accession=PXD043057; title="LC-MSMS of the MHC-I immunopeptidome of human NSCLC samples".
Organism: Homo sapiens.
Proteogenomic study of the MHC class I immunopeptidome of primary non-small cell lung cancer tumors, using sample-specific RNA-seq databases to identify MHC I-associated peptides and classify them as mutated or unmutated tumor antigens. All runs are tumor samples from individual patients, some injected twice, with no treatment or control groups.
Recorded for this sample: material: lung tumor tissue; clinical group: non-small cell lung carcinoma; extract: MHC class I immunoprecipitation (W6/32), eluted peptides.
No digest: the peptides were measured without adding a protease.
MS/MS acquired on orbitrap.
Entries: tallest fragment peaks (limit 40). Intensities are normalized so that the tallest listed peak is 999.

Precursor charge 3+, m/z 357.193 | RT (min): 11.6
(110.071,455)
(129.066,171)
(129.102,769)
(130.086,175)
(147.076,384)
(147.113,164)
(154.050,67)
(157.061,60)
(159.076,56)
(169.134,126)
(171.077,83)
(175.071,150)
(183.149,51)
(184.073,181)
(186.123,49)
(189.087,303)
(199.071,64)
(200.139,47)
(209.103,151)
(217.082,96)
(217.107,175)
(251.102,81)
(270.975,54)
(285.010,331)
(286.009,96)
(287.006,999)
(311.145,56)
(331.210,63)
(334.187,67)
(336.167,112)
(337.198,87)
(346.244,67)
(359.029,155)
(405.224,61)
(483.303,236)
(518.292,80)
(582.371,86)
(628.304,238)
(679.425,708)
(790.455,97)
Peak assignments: 110.071 -> imm(H), 129.102 -> y1-H2O, 130.086 -> y1-NH3, 147.076 -> a2, 147.113 -> y1, 157.061 -> b2-H2O, 175.071 -> b2, 334.187 -> int PVH, 337.198 -> int HAK, 346.244 -> y3, 405.224 -> int PVHA, 483.303 -> y4, 582.371 -> y5, 679.425 -> y6, 790.455 -> y7-H2O
Peptide matches: {"SSSEPVHAKK": 0.99}
PTMs: none
Elemental formula: C45H76N14O16
Explained intensity: 48%
Bonds covered: 6 of 9
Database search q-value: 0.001
Protein match: Nucleolar complex protein 3 homolog (NOC3L, Q8WTT2)
Position in protein: 115-124
Organism: Homo sapiens
Observed mass: 1068.557 Da